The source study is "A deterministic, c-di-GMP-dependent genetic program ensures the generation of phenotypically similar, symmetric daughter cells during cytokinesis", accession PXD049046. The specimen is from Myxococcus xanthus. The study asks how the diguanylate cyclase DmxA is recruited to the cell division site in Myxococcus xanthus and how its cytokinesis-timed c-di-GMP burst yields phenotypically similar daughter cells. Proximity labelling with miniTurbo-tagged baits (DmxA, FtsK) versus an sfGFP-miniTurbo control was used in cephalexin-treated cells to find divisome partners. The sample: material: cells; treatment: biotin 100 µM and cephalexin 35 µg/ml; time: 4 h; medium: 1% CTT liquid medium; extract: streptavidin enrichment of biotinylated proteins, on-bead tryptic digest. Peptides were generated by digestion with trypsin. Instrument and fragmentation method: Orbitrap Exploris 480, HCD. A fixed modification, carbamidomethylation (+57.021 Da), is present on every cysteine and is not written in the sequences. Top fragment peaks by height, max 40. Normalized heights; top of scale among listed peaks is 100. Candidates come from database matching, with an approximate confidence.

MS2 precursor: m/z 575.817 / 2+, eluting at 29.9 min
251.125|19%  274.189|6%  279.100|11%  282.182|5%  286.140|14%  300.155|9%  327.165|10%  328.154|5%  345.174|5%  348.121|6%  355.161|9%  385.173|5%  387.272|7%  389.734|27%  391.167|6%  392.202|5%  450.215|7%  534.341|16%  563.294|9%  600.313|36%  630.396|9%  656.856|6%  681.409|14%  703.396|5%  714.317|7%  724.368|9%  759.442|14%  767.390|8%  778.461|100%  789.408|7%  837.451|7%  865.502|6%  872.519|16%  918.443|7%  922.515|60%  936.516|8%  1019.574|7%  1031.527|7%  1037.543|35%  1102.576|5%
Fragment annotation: 778.461 = y6; 922.515 = y8; 1037.543 = y9; 389.734 = y6++; 534.341 = y4; 681.409 = y5; 286.140 = b3; 355.161 = b4-H2O; 387.272 = y3; 865.502 = y7; 274.189 = y2
Rank 1: LDGSPFFIVR
Match confidence: 0.99
Modifications: none
Elemental formula: C55H83N13O14
Protein: Mixed type I polyketide synthase-peptide synthetase (MXAN_3933, Q1D5G0)
Protein positions: 3379-3388
Neutral mass: 1149.619 Da
Order taken from the database: V9-R10